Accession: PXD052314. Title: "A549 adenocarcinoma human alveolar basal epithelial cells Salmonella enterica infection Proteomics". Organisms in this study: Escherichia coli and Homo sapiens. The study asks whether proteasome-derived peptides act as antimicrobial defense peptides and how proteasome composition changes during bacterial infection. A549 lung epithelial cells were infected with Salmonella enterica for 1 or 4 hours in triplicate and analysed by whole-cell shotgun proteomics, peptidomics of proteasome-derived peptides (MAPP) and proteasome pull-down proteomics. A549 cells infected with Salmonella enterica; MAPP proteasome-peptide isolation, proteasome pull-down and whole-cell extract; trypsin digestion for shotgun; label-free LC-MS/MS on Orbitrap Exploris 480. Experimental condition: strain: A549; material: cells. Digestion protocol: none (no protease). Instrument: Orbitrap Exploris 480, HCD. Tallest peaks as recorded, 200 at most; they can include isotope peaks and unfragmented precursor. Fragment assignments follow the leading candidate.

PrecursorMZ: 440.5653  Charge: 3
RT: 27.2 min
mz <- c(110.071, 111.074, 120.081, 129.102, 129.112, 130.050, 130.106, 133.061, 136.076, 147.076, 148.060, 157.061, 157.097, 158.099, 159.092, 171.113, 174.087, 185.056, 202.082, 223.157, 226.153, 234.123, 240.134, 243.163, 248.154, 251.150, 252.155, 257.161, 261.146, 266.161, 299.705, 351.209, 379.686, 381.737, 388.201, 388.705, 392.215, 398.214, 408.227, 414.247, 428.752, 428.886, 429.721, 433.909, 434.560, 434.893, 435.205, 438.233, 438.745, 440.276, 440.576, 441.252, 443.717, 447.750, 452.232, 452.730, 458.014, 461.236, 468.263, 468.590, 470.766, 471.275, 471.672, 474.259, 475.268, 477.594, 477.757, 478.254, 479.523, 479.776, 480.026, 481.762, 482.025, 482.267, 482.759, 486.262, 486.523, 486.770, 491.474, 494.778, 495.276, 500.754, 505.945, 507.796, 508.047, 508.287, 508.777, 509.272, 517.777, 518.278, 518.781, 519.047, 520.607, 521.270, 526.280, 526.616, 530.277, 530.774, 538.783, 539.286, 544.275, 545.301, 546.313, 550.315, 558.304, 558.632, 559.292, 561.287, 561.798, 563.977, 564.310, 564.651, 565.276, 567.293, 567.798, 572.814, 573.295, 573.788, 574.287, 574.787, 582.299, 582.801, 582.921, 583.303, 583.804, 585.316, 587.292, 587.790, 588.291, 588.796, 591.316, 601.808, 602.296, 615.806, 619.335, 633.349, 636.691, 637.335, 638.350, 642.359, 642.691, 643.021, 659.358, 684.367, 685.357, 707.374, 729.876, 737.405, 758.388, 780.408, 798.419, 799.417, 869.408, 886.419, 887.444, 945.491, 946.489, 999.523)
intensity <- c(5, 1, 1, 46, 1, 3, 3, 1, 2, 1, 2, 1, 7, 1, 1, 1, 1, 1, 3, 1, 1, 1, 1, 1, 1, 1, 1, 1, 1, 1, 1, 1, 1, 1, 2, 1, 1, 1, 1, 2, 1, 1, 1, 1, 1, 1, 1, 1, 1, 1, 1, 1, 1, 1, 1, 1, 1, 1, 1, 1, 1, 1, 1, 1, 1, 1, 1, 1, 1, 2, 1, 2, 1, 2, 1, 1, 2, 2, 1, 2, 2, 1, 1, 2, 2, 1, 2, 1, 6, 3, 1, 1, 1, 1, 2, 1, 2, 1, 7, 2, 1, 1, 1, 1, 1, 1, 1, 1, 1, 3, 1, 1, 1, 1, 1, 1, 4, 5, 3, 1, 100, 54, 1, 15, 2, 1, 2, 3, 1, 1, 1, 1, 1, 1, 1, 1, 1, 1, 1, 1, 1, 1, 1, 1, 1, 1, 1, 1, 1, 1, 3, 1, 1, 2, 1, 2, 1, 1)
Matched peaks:
148.060  y1+ +E
261.146  y2+ +L
545.301  y4+ +RQ
351.209  y5++ +R
408.227  y6++ +N
481.762  y7++ +F
538.783  y8++ +N
582.299  y9++ +S
157.097  b2+ +GV
530.277  b9++
130.050  y1-H2O+
798.419  y6-NH3+
945.491  y7-NH3+
573.295  y9-H2O++
573.788  y9-NH3++
379.686  b7-NH3++
521.270  b9-H2O++
129.102  a2+
434.560  prec-H2O+++
434.893  prec-NH3+++
174.087  internal SN-CO
202.082  internal SN
120.081  immonium F
129.112  immonium R
130.106  a2+ M+1
158.099  b2+ M+1
482.267  y7++ M+1
530.774  b9++ M+1
539.286  y8++ M+1
574.287  y9-NH3++ M+1
574.787  y9-NH3++ M+2
582.801  y9++ M+1
583.303  y9++ M+2
583.804  y9++ M+3
799.417  y6-NH3+ M+1
946.489  y7-NH3+ M+1
Proposed sequence: GVSNFNRRQLE
Confidence in the match: 0.99
Modifications: none; Cleavages seen: 8 of 10; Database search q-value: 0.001; Neutral mass: 1318.674 Da